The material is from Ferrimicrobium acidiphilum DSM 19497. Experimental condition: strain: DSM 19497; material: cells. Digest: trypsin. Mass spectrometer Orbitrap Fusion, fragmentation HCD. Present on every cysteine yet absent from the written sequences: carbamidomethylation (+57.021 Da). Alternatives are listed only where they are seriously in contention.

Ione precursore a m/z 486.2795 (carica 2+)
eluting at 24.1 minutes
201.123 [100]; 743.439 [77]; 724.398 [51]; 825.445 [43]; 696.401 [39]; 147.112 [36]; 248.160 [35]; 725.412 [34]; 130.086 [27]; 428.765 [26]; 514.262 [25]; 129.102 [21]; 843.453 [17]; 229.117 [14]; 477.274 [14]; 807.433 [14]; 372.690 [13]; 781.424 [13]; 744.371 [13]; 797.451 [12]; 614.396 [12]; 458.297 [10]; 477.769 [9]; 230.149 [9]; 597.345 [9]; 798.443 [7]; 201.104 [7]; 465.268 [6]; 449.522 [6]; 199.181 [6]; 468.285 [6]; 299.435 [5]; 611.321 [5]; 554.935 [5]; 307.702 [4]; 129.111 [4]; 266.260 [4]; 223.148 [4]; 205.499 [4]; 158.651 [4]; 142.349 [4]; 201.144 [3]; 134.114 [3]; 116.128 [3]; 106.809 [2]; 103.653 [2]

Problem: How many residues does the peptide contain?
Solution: Peptide length = 8 residues.

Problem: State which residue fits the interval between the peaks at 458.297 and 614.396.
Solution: With a residue mass of 156.101, arginine (R) matches the gap of 156.099.

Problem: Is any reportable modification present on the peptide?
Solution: No.

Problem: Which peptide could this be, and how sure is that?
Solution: DIERPITK
Reliability: almost certain, 99%

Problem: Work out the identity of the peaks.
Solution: 201.12 -> a2 | 743.44 -> y6 | 724.40 -> b6 | 825.45 -> b7 | 696.40 -> a6 | 147.11 -> y1 | 248.16 -> y2 | 130.09 -> y1-NH3 | 428.77 -> y7 2+ | 514.26 -> b4 | 129.10 -> y1-H2O | 229.12 -> b2 | 477.27 -> precursor-H2O 2+ | 807.43 -> b7-H2O | 797.45 -> a7 | 614.40 -> y5 | 458.30 -> y4 | 477.77 -> precursor-NH3 2+ | 230.15 -> y2-H2O | 307.70 -> y5 2+

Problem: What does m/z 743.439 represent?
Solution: That peak, m/z 743.439, is y6: the last 6 residues (ERPITK), charge 1+.

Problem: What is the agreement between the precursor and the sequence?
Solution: The expected m/z is 486.2796, making the error -0.3 ppm.

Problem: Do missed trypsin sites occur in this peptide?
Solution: No.